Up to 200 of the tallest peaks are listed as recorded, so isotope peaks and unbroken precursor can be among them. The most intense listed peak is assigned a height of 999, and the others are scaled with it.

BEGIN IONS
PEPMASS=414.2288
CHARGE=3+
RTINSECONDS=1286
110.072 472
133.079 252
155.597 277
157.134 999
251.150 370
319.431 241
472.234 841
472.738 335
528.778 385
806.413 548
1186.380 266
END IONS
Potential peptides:
  ALLHC[Propionamide]DASVLK	very low, 35%
  something else	moderate, 65%
Annotated peaks:
a2	157.134
y8^2	472.234
y7	806.413
Imm-H	110.072
y9^2	528.778
internal LH	251.150
y8^2 isotope	472.738

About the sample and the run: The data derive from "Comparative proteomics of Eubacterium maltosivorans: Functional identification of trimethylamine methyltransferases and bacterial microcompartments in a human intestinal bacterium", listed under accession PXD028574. Species of origin: Eubacterium maltosivorans. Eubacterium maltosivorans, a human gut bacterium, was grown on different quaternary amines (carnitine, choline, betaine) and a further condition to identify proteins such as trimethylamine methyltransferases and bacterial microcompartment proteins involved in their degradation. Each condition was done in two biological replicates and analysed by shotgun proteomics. Sample conditions: material: cells; medium: basal medium with 2.5 g/L peptone and 2.5 g/L yeast extract; treatment: carnitine; dose: 20 mM; time: late exponential phase. The proteins underwent trypsin digestion. Precursors were fragmented using HCD; instrument: Orbitrap Exploris 480.